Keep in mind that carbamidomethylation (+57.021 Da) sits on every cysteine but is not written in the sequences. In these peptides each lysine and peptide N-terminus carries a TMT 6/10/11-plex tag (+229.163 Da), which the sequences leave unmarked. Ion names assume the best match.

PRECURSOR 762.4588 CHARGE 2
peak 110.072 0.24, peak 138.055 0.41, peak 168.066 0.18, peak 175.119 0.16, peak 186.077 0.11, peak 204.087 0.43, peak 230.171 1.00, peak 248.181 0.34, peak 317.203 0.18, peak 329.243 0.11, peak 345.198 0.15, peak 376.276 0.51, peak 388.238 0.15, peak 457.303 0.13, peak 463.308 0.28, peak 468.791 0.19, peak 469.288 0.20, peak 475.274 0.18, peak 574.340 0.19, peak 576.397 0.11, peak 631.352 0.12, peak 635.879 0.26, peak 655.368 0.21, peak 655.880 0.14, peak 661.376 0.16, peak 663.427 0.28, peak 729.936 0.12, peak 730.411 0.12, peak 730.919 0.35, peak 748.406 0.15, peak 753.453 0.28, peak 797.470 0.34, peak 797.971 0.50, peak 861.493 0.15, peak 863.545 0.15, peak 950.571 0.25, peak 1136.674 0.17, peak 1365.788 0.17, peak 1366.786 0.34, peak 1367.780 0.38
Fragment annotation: {"y1 +K": 376.276, "y2 +S": 463.308, "y3 +L": 576.397, "y4 +S": 663.427, "y6 +SI": 863.545, "y7 +S": 950.571, "y9 +SV": 1136.674, "b1 +S": 317.203, "b2 +A": 388.238, "b3 +S": 475.274, "b4 +V": 574.340, "b5 +S": 661.376, "b6 +S": 748.406, "b7 +I": 861.493, "parent-H2O²⁺": 753.453, "intact tag": 230.171}
Potential peptides: {"SASVSSISLSK": 0.99}
Mods: only the fixed ones; Monoisotopic mass: 1522.8972 Da; Mass error: +3.8 ppm; Bond coverage: 10 of 10; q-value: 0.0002; Protein: Son of sevenless homolog 1 (Drosophila) (Sos1, A6H9Q3); Protein positions: 1118-1128; Observed mass: 1522.903 Da; Order not fixed by the main ion series: none

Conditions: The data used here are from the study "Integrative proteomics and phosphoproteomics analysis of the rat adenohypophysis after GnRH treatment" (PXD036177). The sample was taken from Rattus norvegicus. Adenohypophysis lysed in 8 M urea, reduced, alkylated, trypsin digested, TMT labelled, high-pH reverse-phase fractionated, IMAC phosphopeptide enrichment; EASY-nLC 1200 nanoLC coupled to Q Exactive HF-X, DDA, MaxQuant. Recorded for this sample: material: adenohypophysis; multiplexed conditions: negative control and GnRH (gonadorelin) treated. The enzyme used for digestion was trypsin. Fragmentation used: HCD.